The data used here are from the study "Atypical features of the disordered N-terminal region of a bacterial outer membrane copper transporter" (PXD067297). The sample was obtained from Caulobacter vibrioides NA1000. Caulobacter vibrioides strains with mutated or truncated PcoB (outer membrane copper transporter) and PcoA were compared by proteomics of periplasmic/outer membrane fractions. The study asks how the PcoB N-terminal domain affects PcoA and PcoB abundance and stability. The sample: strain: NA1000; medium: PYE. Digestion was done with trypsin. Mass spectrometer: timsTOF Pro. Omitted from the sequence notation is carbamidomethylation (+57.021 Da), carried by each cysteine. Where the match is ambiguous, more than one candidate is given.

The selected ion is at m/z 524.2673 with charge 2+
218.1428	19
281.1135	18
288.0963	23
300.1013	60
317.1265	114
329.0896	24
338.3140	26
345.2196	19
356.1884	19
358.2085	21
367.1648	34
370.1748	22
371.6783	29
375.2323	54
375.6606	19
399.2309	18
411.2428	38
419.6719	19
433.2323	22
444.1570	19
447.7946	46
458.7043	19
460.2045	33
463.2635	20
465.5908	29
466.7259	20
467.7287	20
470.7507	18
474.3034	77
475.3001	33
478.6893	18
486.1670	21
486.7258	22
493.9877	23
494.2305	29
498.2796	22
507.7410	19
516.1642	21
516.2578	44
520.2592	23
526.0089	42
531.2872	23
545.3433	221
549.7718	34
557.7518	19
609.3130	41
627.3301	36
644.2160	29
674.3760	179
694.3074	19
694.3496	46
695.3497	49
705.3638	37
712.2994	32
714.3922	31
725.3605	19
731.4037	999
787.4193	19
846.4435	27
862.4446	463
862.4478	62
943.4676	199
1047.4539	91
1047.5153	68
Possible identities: {"NAMGEAVISR": "confident"}
Modifications: none
Calculated monoisotopic mass: 1046.5179 Da
Mass error: +2.1 ppm
Explained intensity: 56%
Bonds covered: 6 of 9
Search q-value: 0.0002
Observed mass: 1046.520 Da
Assigned peaks: 300.1013 [b3-NH3], 317.1265 [b3], 358.2085 [y3-NH3], 375.2323 [y3], 474.3034 [y4], 486.1670 [b5-NH3], 545.3433 [y5], 674.3760 [y6], 731.4037 [y7], 862.4446 [y8]